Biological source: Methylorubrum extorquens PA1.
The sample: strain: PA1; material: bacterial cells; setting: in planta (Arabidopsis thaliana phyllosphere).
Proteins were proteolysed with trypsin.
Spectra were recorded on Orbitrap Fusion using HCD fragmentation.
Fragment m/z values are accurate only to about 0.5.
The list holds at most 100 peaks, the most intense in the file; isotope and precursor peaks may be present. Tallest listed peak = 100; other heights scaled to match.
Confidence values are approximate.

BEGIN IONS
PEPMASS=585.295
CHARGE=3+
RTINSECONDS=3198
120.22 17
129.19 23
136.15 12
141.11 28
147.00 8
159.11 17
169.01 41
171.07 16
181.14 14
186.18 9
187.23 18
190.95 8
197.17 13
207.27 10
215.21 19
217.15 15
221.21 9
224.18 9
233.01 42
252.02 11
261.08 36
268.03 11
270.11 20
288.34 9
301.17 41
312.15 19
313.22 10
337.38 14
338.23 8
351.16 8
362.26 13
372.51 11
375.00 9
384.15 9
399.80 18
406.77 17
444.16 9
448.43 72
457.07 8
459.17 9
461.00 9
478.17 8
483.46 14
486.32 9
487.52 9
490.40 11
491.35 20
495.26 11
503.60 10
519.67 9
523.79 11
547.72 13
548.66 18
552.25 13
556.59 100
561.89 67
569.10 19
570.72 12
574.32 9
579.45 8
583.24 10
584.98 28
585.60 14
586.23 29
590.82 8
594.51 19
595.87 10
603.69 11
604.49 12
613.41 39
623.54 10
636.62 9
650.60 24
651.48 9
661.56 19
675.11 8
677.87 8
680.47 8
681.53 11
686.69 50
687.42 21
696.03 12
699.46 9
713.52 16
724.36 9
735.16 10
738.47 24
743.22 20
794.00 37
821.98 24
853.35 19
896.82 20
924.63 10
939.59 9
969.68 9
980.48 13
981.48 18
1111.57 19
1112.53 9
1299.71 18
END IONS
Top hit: APTLFIMGANDHNAPGK
Confidence: 99%
Elemental formula: C77H120N22O23S
Calculated monoisotopic mass: 1752.8617 Da
Intensity explained: 27%
Cleavages seen: 10 of 16
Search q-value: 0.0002
Neutral mass: 1752.863 Da
Order not shown by the fragments: F5-I6, G8-N10, D11-H12, N13-A14, P15-G16
Annotated peaks: y11^2+ (556.59), y16^3+ (561.89), y13^2+ (686.69), y3 (301.17), b2 (169.01), a2 (141.11), y7 (738.47), b3 (270.11), y14^2+ (743.22), y11 (1111.57), immonium F (120.22), y10 (980.48), y11 isotope (1112.53), y5 (486.32), p-H2O^3+ (579.45), y1 (147.00)